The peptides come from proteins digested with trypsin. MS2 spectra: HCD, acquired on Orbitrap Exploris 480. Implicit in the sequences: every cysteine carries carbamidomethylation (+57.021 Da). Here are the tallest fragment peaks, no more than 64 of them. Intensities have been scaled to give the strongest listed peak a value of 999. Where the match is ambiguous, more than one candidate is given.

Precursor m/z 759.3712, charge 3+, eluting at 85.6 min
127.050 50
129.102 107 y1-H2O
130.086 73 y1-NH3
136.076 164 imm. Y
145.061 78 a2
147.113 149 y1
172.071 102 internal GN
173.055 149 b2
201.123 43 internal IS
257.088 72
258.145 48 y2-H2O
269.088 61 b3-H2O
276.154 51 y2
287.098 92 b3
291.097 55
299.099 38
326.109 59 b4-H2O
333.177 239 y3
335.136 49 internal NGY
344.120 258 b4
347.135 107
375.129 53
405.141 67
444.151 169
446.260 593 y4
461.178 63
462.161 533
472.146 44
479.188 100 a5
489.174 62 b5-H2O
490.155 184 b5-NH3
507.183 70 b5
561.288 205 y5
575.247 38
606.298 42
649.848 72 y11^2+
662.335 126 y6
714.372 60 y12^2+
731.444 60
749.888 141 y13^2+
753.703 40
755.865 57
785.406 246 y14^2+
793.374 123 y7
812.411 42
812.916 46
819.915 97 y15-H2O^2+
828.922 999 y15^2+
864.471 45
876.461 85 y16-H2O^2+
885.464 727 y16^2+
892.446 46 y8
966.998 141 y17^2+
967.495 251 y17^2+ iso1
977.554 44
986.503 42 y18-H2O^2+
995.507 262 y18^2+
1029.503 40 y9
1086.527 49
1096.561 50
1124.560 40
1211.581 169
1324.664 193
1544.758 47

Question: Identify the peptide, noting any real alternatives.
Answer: DGNGYISAAELRHVMTN(deam)LGEK
Reliability: high

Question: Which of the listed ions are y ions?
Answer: y1, y2, y3, y4, y5, y6, y7, y8, y9, y11, y12, y13, y14, y15, y16, y17 and y18.